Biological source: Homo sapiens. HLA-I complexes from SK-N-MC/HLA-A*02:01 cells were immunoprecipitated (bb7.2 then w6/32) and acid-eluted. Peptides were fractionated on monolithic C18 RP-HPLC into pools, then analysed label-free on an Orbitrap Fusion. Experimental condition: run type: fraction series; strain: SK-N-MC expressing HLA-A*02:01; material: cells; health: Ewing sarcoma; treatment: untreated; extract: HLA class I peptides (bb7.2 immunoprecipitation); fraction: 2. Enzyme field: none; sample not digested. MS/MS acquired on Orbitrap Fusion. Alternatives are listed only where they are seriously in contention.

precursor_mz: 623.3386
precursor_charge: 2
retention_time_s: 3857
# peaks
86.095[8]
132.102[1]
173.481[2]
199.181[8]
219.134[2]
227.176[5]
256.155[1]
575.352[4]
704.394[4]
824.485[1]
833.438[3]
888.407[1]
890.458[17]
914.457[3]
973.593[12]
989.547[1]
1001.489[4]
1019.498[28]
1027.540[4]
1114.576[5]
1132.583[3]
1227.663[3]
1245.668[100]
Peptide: LLEGEESRISL
Reliability: 0.99
Mods: none
Molecular formula: C53H92N14O20
Monoisotopic mass: 1244.6612 Da
Precursor error: +1.1 ppm
Share of listed intensity explained: 90%
Backbone bonds with an ion: 9 of 10
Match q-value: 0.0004
Observed mass: 1244.663 Da
Residues the ladder does not order: S7-R8
Fragment annotation:
- y_1, 132.102
- y_2, 219.134
- y_5, 575.352
- y_6, 704.394
- y_7, 833.438
- y_8, 890.458
- y_9, 1019.498
- y_10, 1132.583
- b_2, 227.176
- b_8, 914.457
- b_9, 1027.540
- b_10, 1114.576
- y_9-H2O, 1001.489
- a_2, 199.181
- parent, 1245.668
- L/I immonium, 86.095